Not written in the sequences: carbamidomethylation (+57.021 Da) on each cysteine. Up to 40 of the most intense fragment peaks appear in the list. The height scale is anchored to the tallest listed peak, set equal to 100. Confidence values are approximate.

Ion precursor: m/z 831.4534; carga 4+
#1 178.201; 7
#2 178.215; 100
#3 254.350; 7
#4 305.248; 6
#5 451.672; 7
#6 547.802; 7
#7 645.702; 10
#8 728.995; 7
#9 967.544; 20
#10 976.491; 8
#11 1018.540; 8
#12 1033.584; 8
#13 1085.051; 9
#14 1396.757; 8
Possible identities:
  YSPNCKLLIVSNPVDILTYVAWKISGFPK 0.60
Observed mass: 3321.784 Da
Ion assignments: 967.544 y(17)++, 976.491 b(8)+, 1033.584 y(9)+, 1396.757 y(12)+

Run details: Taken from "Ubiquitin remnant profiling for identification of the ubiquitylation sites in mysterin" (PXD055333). The sample was prepared from Homo sapiens. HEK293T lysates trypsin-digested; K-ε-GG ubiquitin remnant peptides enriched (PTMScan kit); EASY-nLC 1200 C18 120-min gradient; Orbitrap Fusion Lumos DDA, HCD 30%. Recorded for this sample: strain: HEK293T; material: cells; genotype: mysterin RING finger and RZ finger mutant (H4014N/H4509A) overexpression; extract: K-ε-GG ubiquitin remnant peptide enrichment. Digestion: trypsin. Spectra from Orbitrap Fusion Lumos, fragmentation method HCD.